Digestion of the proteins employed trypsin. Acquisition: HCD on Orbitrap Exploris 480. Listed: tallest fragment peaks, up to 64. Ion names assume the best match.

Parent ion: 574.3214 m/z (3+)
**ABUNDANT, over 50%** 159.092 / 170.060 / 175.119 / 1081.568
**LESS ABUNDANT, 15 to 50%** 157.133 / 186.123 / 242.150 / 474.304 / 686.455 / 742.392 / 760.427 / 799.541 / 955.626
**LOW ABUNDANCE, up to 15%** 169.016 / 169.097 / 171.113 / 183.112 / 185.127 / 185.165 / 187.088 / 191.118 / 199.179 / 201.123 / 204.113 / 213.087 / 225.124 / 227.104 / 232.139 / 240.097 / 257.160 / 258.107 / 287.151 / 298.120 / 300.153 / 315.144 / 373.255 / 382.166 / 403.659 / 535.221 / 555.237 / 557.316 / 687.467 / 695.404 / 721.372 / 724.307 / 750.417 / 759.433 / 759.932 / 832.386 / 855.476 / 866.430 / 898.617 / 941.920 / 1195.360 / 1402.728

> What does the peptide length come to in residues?
It has 15 residues.

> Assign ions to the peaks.
y1 +R 175.12, y3 +VV 373.26, y4 +T 474.30, y6 +LV 686.46, y7 +L 799.54, y8 +V 898.62, y9 +G 955.63, b2 +WQ 315.14, y2-NH3 257.16, y13-NH3++ 695.40, y14-NH3++ 759.43, b2-NH3 298.12, b7-NH3++ 403.66, a2 287.15, immonium W 159.09, y14-NH3++ M+1 759.93, y14-NH3++ M+2 760.43

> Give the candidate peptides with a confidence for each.
1) WQQEGHGVLLVTVVR	99%

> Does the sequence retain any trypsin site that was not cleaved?
None were missed.

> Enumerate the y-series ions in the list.
y1, y3, y4, y6, y7, y8 and y9.